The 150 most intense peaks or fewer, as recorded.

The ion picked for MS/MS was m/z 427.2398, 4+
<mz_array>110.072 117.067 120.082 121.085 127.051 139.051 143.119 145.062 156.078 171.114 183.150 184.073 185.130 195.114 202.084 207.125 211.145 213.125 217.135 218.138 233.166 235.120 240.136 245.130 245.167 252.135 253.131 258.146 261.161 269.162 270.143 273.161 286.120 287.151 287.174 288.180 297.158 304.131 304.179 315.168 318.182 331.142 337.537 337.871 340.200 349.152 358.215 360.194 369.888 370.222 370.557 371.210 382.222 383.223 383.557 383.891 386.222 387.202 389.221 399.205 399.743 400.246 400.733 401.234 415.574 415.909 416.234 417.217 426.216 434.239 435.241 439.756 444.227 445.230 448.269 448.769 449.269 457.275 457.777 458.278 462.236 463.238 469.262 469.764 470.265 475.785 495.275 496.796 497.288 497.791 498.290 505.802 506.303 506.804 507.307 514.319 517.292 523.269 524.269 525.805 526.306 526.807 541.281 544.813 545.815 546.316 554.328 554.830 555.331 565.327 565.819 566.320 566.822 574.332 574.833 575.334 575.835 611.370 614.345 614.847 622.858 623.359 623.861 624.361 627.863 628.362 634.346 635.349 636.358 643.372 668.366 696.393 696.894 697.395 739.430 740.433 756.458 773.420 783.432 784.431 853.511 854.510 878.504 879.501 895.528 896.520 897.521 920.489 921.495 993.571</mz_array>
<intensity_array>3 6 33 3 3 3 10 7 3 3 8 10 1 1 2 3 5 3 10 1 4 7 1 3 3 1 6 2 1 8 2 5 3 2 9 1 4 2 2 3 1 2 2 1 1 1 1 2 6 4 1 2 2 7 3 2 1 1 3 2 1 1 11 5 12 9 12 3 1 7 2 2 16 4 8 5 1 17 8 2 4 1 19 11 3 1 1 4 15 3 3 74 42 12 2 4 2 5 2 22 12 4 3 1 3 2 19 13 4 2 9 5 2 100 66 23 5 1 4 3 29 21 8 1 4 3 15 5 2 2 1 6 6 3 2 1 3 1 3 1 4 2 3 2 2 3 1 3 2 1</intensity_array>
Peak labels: 156.078 -> y1; 253.131 -> y2; 634.346 -> y5; 469.262 -> y7^2+; 525.805 -> y8^2+; 574.332 -> y9^2+; 383.223 -> y9^3+; 622.858 -> y10^2+; 415.574 -> y10^3+; 696.393 -> y11^2+; 145.062 -> b2; 202.084 -> b3; 315.168 -> b4; 462.236 -> b5; 235.120 -> y2-18; 773.420 -> y6-17; 920.489 -> y7-17; 517.292 -> y8-17^2+; 565.819 -> y9-17^2+; 614.345 -> y10-17^2+; 127.051 -> b2-18; 184.073 -> b3-18; 297.158 -> b4-18; 444.227 -> b5-18; 541.281 -> b6-18; 117.067 -> a2; 287.174 -> a4; 434.239 -> a5; 143.119 -> internal-GL-28; 171.114 -> internal-GL; 183.150 -> internal-PL-28; 195.114 -> internal-PP; 211.145 -> internal-PL; 217.135 -> internal-FP-28; 233.166 -> internal-LF-28; 240.136 -> internal-SGL-18; 245.130 -> internal-FP; 258.146 -> internal-SGL; 261.161 -> internal-LF; 304.179 -> internal-FR; 318.182 -> internal-GLF; 358.215 -> internal-LFP; 382.222 -> internal-RPQ; 401.234 -> internal-FRP; 514.319 -> internal-PLFR; 611.370 -> internal-PPLFR; 739.430 -> internal-PLFRPQ; 110.072 -> Imm-H; 120.082 -> Imm-F; 121.085 -> Imm-F iso1; 218.138 -> internal-FP-28 iso1; 288.180 -> a4 iso1; 383.557 -> y9^3+ iso1; 383.891 -> y9^3+ iso2; 415.909 -> y10^3+ iso1; 435.241 -> a5 iso1; 445.230 -> b5-18 iso1; 463.238 -> b5 iso1; 469.764 -> y7^2+ iso1; 470.265 -> y7^2+ iso2; 526.306 -> y8^2+ iso1; 526.807 -> y8^2+ iso2; 566.320 -> y9-17^2+ iso1; 566.822 -> y9-17^2+ iso2; 574.833 -> y9^2+ iso1; 575.334 -> y9^2+ iso2; 575.835 -> y9^2+ iso3; 614.847 -> y10-17^2+ iso1; 623.359 -> y10^2+ iso1; 623.861 -> y10^2+ iso2; 624.361 -> y10^2+ iso3; 635.349 -> y5 iso1; 636.358 -> y5 iso2; 696.894 -> y11^2+ iso1; 697.395 -> y11^2+ iso2; 740.433 -> internal-PLFRPQ iso1; 921.495 -> y7-17 iso1
Candidates, best first: {"GSGLFPPLFRPQRPH": "99%"}
PTMs: none
Monoisotopic mass: 1704.9212 Da
Mass error: +5.2 ppm
Residues whose order the peaks leave open: G1-S2, F9-R10, P11-R13

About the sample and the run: Origin (species): Homo sapiens. Acquired with HCD fragmentation.